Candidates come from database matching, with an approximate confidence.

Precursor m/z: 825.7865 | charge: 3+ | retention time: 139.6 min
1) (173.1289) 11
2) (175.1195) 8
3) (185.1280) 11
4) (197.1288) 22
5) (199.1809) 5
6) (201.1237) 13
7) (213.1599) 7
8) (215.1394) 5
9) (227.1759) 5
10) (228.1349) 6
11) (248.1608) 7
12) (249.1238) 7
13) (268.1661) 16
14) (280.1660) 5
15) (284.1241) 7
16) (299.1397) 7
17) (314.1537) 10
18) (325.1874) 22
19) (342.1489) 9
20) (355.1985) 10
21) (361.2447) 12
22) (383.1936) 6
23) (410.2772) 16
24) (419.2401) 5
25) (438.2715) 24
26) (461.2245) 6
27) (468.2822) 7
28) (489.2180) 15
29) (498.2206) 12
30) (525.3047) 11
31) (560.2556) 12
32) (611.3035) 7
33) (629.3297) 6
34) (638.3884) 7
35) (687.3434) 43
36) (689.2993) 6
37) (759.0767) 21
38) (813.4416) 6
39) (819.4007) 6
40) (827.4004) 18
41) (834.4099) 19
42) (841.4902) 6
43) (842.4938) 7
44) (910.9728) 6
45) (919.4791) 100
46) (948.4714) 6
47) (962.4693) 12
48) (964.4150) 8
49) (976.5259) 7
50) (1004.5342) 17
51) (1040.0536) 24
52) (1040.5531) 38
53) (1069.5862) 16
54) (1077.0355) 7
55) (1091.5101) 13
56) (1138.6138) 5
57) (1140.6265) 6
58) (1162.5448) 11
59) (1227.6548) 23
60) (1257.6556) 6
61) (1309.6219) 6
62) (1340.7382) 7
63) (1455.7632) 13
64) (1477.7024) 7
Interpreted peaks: a2 = 173.13, b2 = 201.12, int VAG = 228.13, y2 = 248.16, int PVA = 268.17, b3-H2O = 280.17, int PDA = 284.12, int PVAG = 325.19, int SPVA = 355.20, y3 = 361.24, int GIPD = 383.19, int PVAGI = 438.27, b5 = 468.28, int PDAVD = 498.22, b6 = 525.30, int PDAVDI = 611.30, b7 = 638.39, y23^3+ = 759.08, y16^2+ = 813.44, y18-NH3^2+ = 910.97, y18^2+ = 919.48, y20^2+ = 1004.53, y21^2+ = 1040.05, y21^2+ iso1 = 1040.55, y10 = 1069.59, y11 = 1140.63, y12 = 1227.65, y13 = 1340.74, y14 = 1455.76
Potential peptides:
1. LSPVAGIPDAVDISAGGMHNLVLTK [very strong]
Mods: none | Chemical formula: C109H183N29O34S | Matched intensity: 57% | From protein: Regulator of chromosome condensation (Rcc1, P25171) | Protein positions: 67-91 | Residues whose order the peaks leave open: L1-S2, P3-V4, P8-D9, A10-V11, G16-V22, T24-K25

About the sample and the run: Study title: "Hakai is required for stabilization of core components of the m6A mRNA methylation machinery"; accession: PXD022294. In terms of species, the sample is from Drosophila melanogaster. The proteins had been digested by trypsin. Run on Q Exactive Plus, fragmented with HCD.